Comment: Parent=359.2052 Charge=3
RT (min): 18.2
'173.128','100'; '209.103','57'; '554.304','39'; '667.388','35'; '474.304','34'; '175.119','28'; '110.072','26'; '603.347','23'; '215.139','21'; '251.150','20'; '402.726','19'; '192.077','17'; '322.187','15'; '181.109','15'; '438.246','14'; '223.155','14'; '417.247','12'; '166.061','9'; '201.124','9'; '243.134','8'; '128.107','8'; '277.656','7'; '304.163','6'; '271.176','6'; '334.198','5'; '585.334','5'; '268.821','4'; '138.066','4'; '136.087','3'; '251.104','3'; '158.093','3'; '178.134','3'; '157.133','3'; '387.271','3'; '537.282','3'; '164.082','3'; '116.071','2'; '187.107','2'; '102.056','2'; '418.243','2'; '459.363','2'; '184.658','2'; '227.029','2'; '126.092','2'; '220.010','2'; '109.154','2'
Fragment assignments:
- imm(E), 102.056
- imm(H), 110.072
- y_1-NH3, 158.093
- a_2, 173.128
- y_1, 175.119
- int(AH-CO), 181.109
- b_2, 201.124
- int(AH), 209.103
- int(LE-CO), 215.139
- int(HI-CO), 223.155
- int(LE), 243.134
- int(HI), 251.150
- y_6^3, 268.821
- y_4^2, 277.656
- y_2, 304.163
- int(LAH), 322.187
- y_5^2, 334.198
- y_6^2, 402.726
- y_3, 417.247
- y_7^2, 438.246
- y_4-NH3, 537.282
- y_4, 554.304
- y_5, 667.388
Shortlist:
1. SLAHIHLER (prob. 0.99)
Mods: none
Calculated mass: 1074.5934 Da
Share of listed intensity explained: 77%
Bonds covered: 7 of 8
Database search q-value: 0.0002

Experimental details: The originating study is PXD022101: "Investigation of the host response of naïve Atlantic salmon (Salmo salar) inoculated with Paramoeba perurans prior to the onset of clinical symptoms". The sample analysed here came from Salmo salar. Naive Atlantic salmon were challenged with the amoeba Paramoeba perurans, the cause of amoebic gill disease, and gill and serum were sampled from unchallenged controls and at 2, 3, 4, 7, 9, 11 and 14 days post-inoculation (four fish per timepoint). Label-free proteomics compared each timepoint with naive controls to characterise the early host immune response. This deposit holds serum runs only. Sample conditions: material: blood serum. Digestion of the proteins employed trypsin. Recorded with HCD fragmentation (instrument: Q Exactive).